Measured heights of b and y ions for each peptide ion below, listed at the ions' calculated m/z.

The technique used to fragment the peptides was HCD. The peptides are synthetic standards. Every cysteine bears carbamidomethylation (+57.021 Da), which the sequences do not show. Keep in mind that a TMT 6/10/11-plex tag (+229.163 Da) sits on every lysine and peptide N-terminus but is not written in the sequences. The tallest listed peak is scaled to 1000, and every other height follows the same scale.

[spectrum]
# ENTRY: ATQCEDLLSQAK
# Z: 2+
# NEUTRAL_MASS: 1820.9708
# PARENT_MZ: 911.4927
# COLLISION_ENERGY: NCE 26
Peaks
• 301.207 [440] <b1>
• 376.276 [760] <y1>
• 402.255 [310] <b2>
• 447.313 [360] <y2>
• 530.314 [300] <b3>
• 575.371 [300] <y3>
• 662.403 [720] <y4>
• 690.344 [90] <b4>
• 775.488 [200] <y5>
• 819.387 [190] <b5>
• 888.572 [1000] <y6>
• 934.414 [1000] <b6>
• 1003.599 [260] <y7>
• 1047.498 [260] <b7>
• 1132.641 [130] <y8>
• 1160.582 [550] <b8>
• 1247.614 [210] <b9>
• 1292.672 [200] <y9>
• 1375.672 [170] <b10>
• 1420.730 [150] <y10>
• 1446.710 [310] <b11>
• 1521.778 [280] <y11>

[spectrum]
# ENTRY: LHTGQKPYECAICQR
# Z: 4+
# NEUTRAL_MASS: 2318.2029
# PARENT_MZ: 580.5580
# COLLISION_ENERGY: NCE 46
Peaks
• 175.119 [480] <y1>
• 240.660 [390] <b2²⁺>
• 291.184 [240] <b3²⁺>
• 303.178 [130] <y2>
• 319.695 [200] <b4²⁺>
• 343.254 [1000] <b1>
• 375.238 [200] <b6³⁺>
• 383.724 [140] <b5²⁺>
• 463.208 [500] <y3>
• 480.313 [590] <b2>
• 562.353 [300] <b6²⁺>
• 576.292 [310] <y4>
• 581.361 [170] <b3>
• 638.382 [240] <b4>
• 647.329 [300] <y5>
• 692.411 [20] <b8²⁺>
• 756.932 [40] <b9²⁺>
• 766.441 [120] <b5>
• 777.392 [30] <y10²⁺>
• 807.360 [300] <y6>
• 936.403 [170] <y7>
• 1099.466 [120] <y8>
• 1196.519 [150] <y9>

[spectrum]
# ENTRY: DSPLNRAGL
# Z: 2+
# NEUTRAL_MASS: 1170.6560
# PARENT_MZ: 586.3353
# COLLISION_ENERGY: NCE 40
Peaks
• 132.102 [120] <y1>
• 189.123 [180] <y2>
• 260.160 [40] <y3>
• 345.197 [650] <b1>
• 432.229 [490] <b2>
• 456.759 [310] <b6²⁺>
• 492.277 [40] <b7²⁺>
• 520.788 [60] <b8²⁺>
• 529.282 [80] <b3>
• 530.305 [930] <y5>
• 642.366 [520] <b4>
• 740.441 [300] <y7>
• 756.409 [180] <b5>
• 827.473 [1000] <y8>

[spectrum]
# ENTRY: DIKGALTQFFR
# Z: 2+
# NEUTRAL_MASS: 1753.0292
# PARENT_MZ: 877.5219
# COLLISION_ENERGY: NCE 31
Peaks
• 175.119 [140] <y1>
• 322.187 [20] <y2>
• 345.197 [100] <b1>
• 458.281 [40] <b2>
• 469.256 [20] <y3>
• 528.845 [10] <b6²⁺>
• 597.314 [20] <y4>
• 643.398 [80] <b8²⁺>
• 648.885 [40] <y9²⁺>
• 698.362 [30] <y5>
• 705.427 [1000] <y10²⁺>
• 716.932 [80] <b9²⁺>
• 790.466 [90] <b10²⁺>
• 811.446 [30] <y6>
• 815.539 [70] <b3>
• 872.561 [10] <b4>
• 882.483 [10] <y7>
• 939.505 [100] <y8>
• 943.598 [30] <b5>
• 1056.682 [30] <b6>
• 1157.729 [20] <b7>
• 1285.788 [30] <b8>
• 1296.763 [50] <y9>
• 1409.847 [60] <y10>
• 1432.856 [30] <b9>
• 1579.925 [80] <b10>

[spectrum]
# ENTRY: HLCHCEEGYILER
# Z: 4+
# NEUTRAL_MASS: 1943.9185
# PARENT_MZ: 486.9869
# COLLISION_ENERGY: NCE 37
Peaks
• 175.119 [410] <y1>
• 184.118 [20] <b1²⁺>
• 209.126 [30] <y3²⁺>
• 265.668 [10] <y4²⁺>
• 304.162 [280] <y2>
• 313.149 [10] <b5³⁺>
• 320.676 [20] <b3²⁺>
• 356.164 [40] <b6³⁺>
• 367.229 [160] <b1>
• 375.711 [90] <y6²⁺>
• 389.205 [190] <b4²⁺>
• 399.178 [20] <b7³⁺>
• 417.246 [1000] <y3>
• 418.185 [20] <b8³⁺>
• 469.220 [270] <b5²⁺>
• 480.313 [140] <b2>
• 530.330 [430] <y4>
• 533.742 [320] <b6²⁺>
• 584.769 [40] <y9²⁺>
• 598.263 [280] <b7²⁺>
• 626.774 [640] <b8²⁺>
• 640.344 [270] <b3>
• 693.393 [50] <y5>
• 708.305 [30] <b9²⁺>
• 750.414 [100] <y6>
• 777.403 [220] <b4>
• 879.457 [20] <y7>
• 937.433 [20] <b5>
• 1252.540 [10] <b8>

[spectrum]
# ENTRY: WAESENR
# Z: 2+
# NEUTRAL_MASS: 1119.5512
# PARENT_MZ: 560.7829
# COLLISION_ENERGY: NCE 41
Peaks
• 175.119 [1000] <y1>
• 289.162 [970] <y2>
• 416.250 [610] <b1>
• 487.287 [430] <b2>
• 505.237 [390] <y4>
• 616.329 [650] <b3>
• 634.279 [110] <y5>
• 703.361 [440] <b4>
• 705.316 [330] <y6>
• 832.404 [220] <b5>

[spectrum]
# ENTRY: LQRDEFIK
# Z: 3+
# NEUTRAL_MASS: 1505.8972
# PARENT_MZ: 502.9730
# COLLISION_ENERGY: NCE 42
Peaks
• 314.211 [70] <b3²⁺>
• 343.254 [290] <b1>
• 371.724 [360] <b4²⁺>
• 376.276 [1000] <y1>
• 436.245 [370] <b5²⁺>
• 471.313 [260] <b2>
• 489.360 [560] <y2>
• 509.780 [170] <b6²⁺>
• 518.803 [90] <y6²⁺>
• 566.322 [50] <b7²⁺>
• 582.832 [50] <y7²⁺>
• 627.414 [20] <b3>
• 636.428 [300] <y3>
• 742.441 [60] <b4>
• 765.471 [110] <y4>
• 871.484 [60] <b5>
• 880.498 [100] <y5>
• 1018.552 [60] <b6>

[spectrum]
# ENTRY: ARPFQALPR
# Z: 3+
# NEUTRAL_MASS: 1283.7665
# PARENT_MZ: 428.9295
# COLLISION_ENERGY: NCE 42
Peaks
• 175.119 [1000] <y1>
• 229.158 [171] <b2²⁺>
• 272.172 [854] <y2>
• 301.207 [415] <b1>
• 351.218 [195] <b4²⁺>
• 385.256 [268] <y3>
• 415.248 [854] <b5²⁺>
• 450.766 [561] <b6²⁺>
• 456.293 [805] <y4>
• 492.791 [49] <y8²⁺>
• 507.308 [171] <b7²⁺>
• 584.352 [512] <y5>
• 701.430 [49] <b4>
• 731.420 [293] <y6>
• 828.473 [829] <y7>
• 829.488 [610] <b5>
• 900.525 [171] <b6>

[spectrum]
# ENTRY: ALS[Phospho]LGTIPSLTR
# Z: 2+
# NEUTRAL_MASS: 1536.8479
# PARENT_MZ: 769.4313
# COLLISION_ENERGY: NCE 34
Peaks
• 175.119 [590] <y1>
• 276.167 [120] <y2>
• 301.207 [1000] <b1>
• 389.251 [70] <y3>
• 414.291 [610] <b2>
• 476.283 [40] <y4>
• 573.336 [710] <y5>
• 581.290 [10] <b3>
• 686.420 [180] <y6>
• 787.467 [100] <y7>
• 844.489 [310] <y8>
• 852.443 [20] <b6>
• 957.573 [290] <y9>
• 965.527 [30] <b7>
• 1124.571 [10] <y10>
• 1363.744 [10] <b11>